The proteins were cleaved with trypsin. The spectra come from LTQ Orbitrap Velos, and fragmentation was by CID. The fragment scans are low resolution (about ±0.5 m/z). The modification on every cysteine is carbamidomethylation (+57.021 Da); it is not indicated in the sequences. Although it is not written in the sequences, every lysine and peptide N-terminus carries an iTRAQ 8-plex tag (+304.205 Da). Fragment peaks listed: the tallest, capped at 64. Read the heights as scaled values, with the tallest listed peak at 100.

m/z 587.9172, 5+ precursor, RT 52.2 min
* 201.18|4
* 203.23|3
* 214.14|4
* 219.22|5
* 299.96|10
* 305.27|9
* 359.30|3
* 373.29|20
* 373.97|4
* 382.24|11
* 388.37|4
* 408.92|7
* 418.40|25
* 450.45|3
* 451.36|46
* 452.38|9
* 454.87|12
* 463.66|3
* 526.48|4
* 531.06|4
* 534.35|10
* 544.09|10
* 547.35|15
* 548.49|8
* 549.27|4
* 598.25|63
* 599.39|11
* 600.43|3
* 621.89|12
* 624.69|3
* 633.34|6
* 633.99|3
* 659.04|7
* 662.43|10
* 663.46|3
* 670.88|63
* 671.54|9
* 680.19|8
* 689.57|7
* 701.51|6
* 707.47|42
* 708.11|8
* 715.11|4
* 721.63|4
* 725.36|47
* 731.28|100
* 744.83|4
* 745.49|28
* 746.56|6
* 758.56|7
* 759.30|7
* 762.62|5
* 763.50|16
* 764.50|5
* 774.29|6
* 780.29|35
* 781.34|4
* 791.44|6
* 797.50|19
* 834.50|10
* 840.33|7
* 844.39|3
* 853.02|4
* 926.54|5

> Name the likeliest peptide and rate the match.
LEDTYFDRDVEKAFM(+15.99)K
Confidence: 0.99
Lower-ranked matches: none in contention

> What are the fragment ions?
y2++ at 299.96 | y3++ at 373.29 | b4++ at 382.24 | b1+ at 418.40 | y1+ at 451.36 | y1+ isotope at 452.38 | b2+ at 547.35 | y2+ at 598.25 | y2+ isotope at 599.39 | y10+++ at 621.89 | b3+ at 662.43 | b3+ isotope at 663.46 | y11+++ at 670.88 | b12+++ at 707.47 | y12+++ at 725.36 | b13+++ at 731.28 | y3+ at 745.49 | y3+ isotope at 746.56 | b4+ at 763.50 | b4+ isotope at 764.50 | b10++ or b14+++ at 780.29 | y14+++ at 797.50 | b5+ at 926.54

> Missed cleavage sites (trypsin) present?
Missed sites: 2, after R8 and K12.

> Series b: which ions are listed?
b1, b2, b3, b4, b5, b12 and b13.

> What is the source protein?
Hydroxymethylglutaryl-CoA synthase, cytoplasmic (Hmgcs1, P17425, Rattus norvegicus), residues 306 to 321.

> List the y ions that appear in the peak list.
y1, y2, y3, y10, y11, y12 and y14.